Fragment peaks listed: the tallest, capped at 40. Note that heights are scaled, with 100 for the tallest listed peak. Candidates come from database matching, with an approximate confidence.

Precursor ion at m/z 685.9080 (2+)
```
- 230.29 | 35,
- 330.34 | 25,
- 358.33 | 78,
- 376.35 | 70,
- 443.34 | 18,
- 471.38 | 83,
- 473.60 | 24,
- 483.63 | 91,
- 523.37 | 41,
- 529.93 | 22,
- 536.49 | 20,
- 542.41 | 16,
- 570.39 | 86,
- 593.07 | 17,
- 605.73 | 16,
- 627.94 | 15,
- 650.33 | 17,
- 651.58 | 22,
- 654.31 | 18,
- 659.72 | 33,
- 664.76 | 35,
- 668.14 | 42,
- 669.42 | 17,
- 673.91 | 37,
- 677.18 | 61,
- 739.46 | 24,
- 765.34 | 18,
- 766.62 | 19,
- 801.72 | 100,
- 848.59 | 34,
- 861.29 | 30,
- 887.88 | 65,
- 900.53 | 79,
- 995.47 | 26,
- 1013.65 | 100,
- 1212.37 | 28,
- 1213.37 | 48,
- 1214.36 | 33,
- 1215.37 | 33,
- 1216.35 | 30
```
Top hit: (tmt)-QLVDYFK(tmt)
Confidence in the match: very high
Modifications: a TMT 6/10/11-plex tag on the N-terminus and a TMT 6/10/11-plex tag on K7
Molecular formula: C60[13C]8H105N11[15N]2O16
Calculated monoisotopic mass: 1369.8011 Da
Mass error: +0.2 ppm
Matched intensity: 46%
Backbone bonds with an ion: 5 of 6
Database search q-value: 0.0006
Species: Homo sapiens
Neutral mass: 1369.801 Da
Residues the ladder does not order: D4-Y5
Assignments: 376.35 y1+ +K(tmt), 523.37 y2+ +F, 900.53 y5+ +VDY, 1013.65 y6+ +L, 358.33 b1+ +(tmt)-Q, 471.38 b2+ +L, 570.39 b3+ +V, 848.59 b5+ +DY, 995.47 b6+ +F, 669.42 y3-NH3+, 330.34 a1+, 443.34 a2+, 542.41 a3+, 677.18 p-H2O++

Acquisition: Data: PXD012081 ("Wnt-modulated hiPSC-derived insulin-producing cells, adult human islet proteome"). The analysed material came from Homo sapiens. Recorded for this sample: run type: fraction series; material: hiPSC-derived pancreatic endocrine cells and adult pancreatic islets (mixed in TMT pool); extract: basic pH reversed-phase peptide fraction. The proteins underwent trypsin digestion. The measurements used Orbitrap Fusion as the mass spectrometer and CID for fragmentation. MS2 resolution: low (0.5 m/z tolerance).